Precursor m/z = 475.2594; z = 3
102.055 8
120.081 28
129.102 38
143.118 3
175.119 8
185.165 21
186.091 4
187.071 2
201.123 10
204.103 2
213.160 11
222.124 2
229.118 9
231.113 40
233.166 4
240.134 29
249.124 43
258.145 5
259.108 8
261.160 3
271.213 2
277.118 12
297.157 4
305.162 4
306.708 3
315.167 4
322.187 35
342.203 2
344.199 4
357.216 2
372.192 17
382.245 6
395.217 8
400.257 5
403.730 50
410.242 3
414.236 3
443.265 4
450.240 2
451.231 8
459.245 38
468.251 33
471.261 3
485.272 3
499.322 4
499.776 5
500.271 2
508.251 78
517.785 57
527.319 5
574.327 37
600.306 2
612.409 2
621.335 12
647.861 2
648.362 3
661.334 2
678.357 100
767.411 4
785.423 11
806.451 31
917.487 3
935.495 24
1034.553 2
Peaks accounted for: y1 +R at 175.12, y2 +F at 322.19, y3 +E at 451.23, y4 +G at 508.25, y5 +I at 621.34, y6 +G at 678.36, y7 +K at 806.45, y7++ at 403.73, y8 +E at 935.50, y8++ at 468.25, y9 +V at 1034.55, y9++ at 517.79, y10++ +L at 574.33, y11++ +F at 647.86, b2 +EF at 277.12, y2-NH3 at 305.16, y6-NH3 at 661.33, y7-NH3++ at 395.22, y8-H2O at 917.49, y8-H2O++ at 459.25, b2-H2O at 259.11, b3-H2O at 372.19, b4-H2O at 471.26, b5-H2O at 600.31, b7-H2O at 785.42, a1 at 102.06, a2 at 249.12, int. LV-CO at 185.17, int. GE at 187.07, int. VE-CO at 201.12, int. LV at 213.16, int. VE at 229.12, int. FL-CO at 233.17, int. EK-H2O at 240.13, int. EK at 258.15, int. FL at 261.16, int. EKG-H2O at 297.16, int. EKG at 315.17, int. LVE at 342.20, int. VEKG at 414.24, imm. F at 120.08, y11++ M+1 at 648.36
Candidate: EFLVEKGIGEFR (very high, 99%)
Molecular formula: C66H102N16O19
Theoretical neutral mass: 1422.7507 Da
Matched intensity: 84%
Cleavages seen: 11 of 11
Protein: OmpA/MotB domain protein (Celly_1243, F0RGP2)
Location: 408-419
Residues whose order the peaks leave open: none

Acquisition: Organisms in this study: Cellulophaga lytica and Pseudosulfitobacter pseudonitzschiae. Conditions of this sample: material: cells from agar colonies; medium: RMAR agar (1.2% agar). Proteins were digested with trypsin. Instrument: Orbitrap Exploris 480, HCD.